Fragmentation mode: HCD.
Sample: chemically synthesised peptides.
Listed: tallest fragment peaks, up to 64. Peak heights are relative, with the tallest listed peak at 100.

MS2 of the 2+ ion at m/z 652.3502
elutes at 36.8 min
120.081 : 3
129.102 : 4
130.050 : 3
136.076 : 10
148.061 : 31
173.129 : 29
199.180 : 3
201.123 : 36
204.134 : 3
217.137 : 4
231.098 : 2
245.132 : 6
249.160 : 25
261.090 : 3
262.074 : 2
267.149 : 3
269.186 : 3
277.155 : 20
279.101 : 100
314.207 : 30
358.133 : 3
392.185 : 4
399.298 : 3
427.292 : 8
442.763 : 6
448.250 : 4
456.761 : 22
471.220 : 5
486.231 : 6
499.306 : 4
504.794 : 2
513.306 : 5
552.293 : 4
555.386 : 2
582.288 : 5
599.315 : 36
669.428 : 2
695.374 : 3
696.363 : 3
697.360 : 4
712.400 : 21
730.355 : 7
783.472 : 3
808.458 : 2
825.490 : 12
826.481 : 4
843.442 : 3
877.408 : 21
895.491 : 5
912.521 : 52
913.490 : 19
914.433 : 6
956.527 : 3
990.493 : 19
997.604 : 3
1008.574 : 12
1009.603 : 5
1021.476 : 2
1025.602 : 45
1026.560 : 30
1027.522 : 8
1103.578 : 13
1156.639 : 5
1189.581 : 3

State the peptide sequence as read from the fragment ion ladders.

Precursor m/z = 652.3502, charge = 2+, neutral mass = 1302.686 Da.

y ions: C-terminus first, starting mass water plus a proton (19.018):
y1 148.061: +129.043 = E
y2 279.101: +131.040 = M
y3 392.185: +113.084 = L/I
y? 877.408: +485.223 = residues not identified by this step
y? 990.493: +113.085 = L/I
y? 1103.578: +113.085 = L/I
Difference between MH+ and the last y ion: 200.12 = maybe L/I + S, or T + V; order not shown

b series from the N-terminal end, starting value H+ (1.007):
b2 201.123: +200.116 = maybe L/I + S, or T + V; order not shown
b3 314.207: +113.084 = L/I
b4 427.292: +113.085 = L/I
b5 555.386: +128.094 = K
b6 669.428: +114.042 = N
b7 783.472: +114.044 = N
b8 912.521: +129.049 = E
b9 1025.602: +113.081 = L/I
b10 1156.639: +131.037 = M
Difference between MH+ less water and the last b ion: 129.04 = E

Sequence with mass gaps: <200.116>LLKNNELME. Read L as L or I.

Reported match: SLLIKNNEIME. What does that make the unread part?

200.116 = SL (calculated 200.116)
The peptide's calculated mass is 1302.685 Da.

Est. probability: 0.99
Assigned peaks:
ion	m/z
y1-H2O	130.05
y1	148.06
a2	173.13
b2	201.12
internal IM-CO	217.14
internal IM	245.13
y2-H2O	261.09
y2	279.10
b3	314.21
internal NNE	358.13
y3	392.19
a4	399.30
b4	427.29
b8-NH3++	448.25
b8++	456.76
internal NNEI	471.22
internal KNNE	486.23
b9-NH3++	504.79
b9++	513.31
y9++	552.29
b5	555.39
b6	669.43
b7	783.47
y7	877.41
b8-NH3	895.49
b8	912.52
y8	990.49
a9	997.60
b9-NH3	1008.57
b9	1025.60
y9	1103.58
b10	1156.64